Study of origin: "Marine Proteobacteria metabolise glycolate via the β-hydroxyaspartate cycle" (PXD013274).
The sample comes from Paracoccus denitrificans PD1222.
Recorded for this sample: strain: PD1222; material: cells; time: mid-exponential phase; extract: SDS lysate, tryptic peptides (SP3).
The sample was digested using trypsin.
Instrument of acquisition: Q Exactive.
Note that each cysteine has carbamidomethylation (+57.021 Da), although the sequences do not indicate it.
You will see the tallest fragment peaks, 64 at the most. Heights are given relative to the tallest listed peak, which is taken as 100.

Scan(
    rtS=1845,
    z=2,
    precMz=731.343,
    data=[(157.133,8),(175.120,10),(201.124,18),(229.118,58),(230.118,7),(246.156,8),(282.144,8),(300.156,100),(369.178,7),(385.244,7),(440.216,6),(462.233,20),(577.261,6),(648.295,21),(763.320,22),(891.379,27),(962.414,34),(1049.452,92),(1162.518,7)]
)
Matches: {"IDALSAQDADSEAR": 0.99}
Modifications: none
Theoretical neutral mass: 1460.6743 Da
Backbone bonds with an ion: 11 of 13
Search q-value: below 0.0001
Taxon: Paracoccus denitrificans
Measured neutral mass: 1460.671 Da
Assigned peaks: 300.156 = b3, 1049.452 = y10, 229.118 = b2, 962.414 = y9, 891.379 = y8, 763.320 = y7, 648.295 = y6, 462.233 = y4, 201.124 = a2, 175.120 = y1, 246.156 = y2, 282.144 = b3-18, 1162.518 = y11, 577.261 = y5